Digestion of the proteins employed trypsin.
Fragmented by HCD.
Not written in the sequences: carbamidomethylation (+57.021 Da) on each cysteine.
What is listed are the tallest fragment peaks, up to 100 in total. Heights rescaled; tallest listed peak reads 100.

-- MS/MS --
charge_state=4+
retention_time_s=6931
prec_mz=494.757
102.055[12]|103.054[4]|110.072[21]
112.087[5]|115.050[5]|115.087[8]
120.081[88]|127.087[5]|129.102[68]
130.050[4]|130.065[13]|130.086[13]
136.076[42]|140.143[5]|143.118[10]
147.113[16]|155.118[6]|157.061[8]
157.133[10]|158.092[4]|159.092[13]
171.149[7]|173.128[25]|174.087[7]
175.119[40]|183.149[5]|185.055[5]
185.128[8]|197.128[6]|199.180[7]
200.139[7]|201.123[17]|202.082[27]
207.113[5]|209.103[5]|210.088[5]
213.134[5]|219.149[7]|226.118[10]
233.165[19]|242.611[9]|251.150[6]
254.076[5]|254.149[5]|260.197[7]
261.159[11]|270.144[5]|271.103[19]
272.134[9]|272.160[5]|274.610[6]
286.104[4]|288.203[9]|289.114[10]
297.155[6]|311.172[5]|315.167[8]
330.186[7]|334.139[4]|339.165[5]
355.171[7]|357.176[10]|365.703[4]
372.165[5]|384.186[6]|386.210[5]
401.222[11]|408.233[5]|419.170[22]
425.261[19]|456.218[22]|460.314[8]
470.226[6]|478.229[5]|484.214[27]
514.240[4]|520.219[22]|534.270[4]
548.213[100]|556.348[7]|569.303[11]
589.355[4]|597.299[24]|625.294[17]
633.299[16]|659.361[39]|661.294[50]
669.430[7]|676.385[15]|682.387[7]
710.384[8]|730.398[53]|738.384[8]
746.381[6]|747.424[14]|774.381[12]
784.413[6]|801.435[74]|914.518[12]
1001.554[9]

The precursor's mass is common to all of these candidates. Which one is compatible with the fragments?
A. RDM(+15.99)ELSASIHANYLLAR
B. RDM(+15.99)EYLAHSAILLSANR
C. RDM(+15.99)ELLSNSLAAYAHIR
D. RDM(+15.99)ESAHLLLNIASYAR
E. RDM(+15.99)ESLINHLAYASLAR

RDM(+15.99)ELLSNSLAAYAHIR, listed as C. Matches among the b and y ions: 7 for A, 6 for B, 19 for C, 8 for D and 7 for E.

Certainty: confident, 99%
Assigned peaks:
  102.055 Imm-E
  110.072 Imm-H
  112.087 Imm-R-NH3
  136.076 Imm-Y
  158.092 y1-NH3
  175.119 y1
  210.088 b3^2+
  213.134 y3^2+
  254.149 internal-SLA-H2O
  271.103 internal-SNS-H2O
  272.134 b2
  272.160 internal-SLA
  274.610 b4^2+
  288.203 y2
  289.114 internal-SNS
  297.155 internal-LSN-H2O
  315.167 internal-LSN
  330.186 y5^2+
  355.171 b3-CH4SO
  365.703 y6^2+
  372.165 internal-YAH
  401.222 y7^2+
  408.233 y3-NH3
  419.170 b3
  425.261 y3
  484.214 b4-CH4SO
  520.219 a4
  548.213 b4
  597.299 b5-CH4SO
  633.299 a5
  659.361 y5
  661.294 b5
  710.384 b6-CH4SO
  730.398 y6
  746.381 a6
  774.381 b6
  784.413 y7-NH3
  801.435 y7
  914.518 y8
  1001.554 y9